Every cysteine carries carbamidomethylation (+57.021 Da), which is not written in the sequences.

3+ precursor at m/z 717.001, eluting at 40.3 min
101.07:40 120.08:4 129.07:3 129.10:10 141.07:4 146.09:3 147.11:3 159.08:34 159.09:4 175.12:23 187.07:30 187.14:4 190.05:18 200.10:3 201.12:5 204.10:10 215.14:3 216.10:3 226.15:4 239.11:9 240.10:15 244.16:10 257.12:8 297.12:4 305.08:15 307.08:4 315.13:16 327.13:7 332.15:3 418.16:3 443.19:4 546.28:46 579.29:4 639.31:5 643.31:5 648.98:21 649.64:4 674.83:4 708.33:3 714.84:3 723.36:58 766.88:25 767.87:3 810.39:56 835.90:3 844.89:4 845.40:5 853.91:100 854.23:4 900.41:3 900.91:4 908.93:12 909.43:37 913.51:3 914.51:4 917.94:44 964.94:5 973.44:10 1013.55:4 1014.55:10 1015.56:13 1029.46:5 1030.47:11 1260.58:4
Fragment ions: 101.07 Q immonium, 120.08 F immonium, 159.08 a2, 175.12 y1, 187.07 b2, 200.10 internal AQ, 216.10 internal QS, 257.12 internal QQ, 297.12 b3-H2O, 315.13 b3, 443.19 b4, 546.28 y8++, 579.29 y4, 639.31 y10++, 674.83 y11++, 708.33 y5, 714.84 y12-NH3++, 723.36 y12++, 766.88 y13++, 810.39 y14++, 845.40 y15-NH3++, 853.91 y15++, 908.93 y16-H2O++, 909.43 y16-NH3++, 917.94 y16++, 1260.58 y10-NH3
Peptide call: DAQQSSSPAADNLREQFER
How sure: 99%
Modified residues: none
Formula: C87H137N29O35
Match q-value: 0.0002
Taxon: Homo sapiens
Measured neutral mass: 2147.981 Da
Residues whose order the peaks leave open: D1-A2, A10-D11, N12-R14, Q16-E18

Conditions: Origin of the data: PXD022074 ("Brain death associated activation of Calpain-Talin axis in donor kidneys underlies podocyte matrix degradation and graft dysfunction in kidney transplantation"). This sample is of Homo sapiens origin. Sample conditions: run type: fraction series; material: kidney cortex biopsy, pooled; fraction: gel slice 07. The digesting enzyme was trypsin. The measurements were made on Q Exactive HF.